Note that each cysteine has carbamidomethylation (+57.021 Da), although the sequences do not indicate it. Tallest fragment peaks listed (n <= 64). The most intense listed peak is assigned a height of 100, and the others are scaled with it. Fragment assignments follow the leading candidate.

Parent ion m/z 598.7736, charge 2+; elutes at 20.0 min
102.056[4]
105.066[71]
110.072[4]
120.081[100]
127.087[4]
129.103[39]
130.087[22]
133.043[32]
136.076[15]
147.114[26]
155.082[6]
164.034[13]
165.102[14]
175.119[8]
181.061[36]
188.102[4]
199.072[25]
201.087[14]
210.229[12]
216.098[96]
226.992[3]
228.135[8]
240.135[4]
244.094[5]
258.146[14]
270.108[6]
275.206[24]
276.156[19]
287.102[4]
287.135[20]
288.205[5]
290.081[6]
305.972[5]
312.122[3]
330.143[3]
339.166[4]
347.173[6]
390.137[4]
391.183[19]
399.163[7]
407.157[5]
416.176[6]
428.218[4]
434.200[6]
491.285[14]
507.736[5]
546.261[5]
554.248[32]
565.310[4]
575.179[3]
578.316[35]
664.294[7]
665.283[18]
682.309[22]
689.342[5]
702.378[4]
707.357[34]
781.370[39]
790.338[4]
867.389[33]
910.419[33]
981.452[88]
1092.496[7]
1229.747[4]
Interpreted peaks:
- 147.114: y1
- 276.156: y2
- 391.183: y3
- 554.248: y4
- 682.309: y5
- 781.370: y6
- 910.419: y7
- 981.452: y8
- 216.098: b2
- 287.135: b3
- 416.176: b4
- 129.103: y1-H2O
- 130.087: y1-NH3
- 258.146: y2-H2O
- 664.294: y5-H2O
- 665.283: y5-NH3
- 1092.496: y9-NH3
- 546.261: y9-H2O^2
- 199.072: b2-NH3
- 270.108: b3-NH3
- 188.102: a2
- 201.087: internal AE
- 228.135: internal VQ
- 407.157: internal QYD
- 428.218: internal QAEV
- 102.056: E immonium
- 136.076: Y immonium
Top candidate: SQAEVQYDEK
Confidence: near certain
Calculated monoisotopic mass: 1195.5357 Da; Precursor mass error: -2.5 ppm; Cleavages seen: 8 of 9; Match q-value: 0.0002; Measured neutral mass: 1195.533 Da; Order not shown by the fragments: S1-Q2

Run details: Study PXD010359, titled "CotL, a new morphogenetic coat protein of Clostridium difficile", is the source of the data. In terms of species, the sample is from Clostridioides difficile 630. The proteins underwent trypsin digestion. The instrument in this experiment was Q Exactive HF; ions were fragmented by HCD.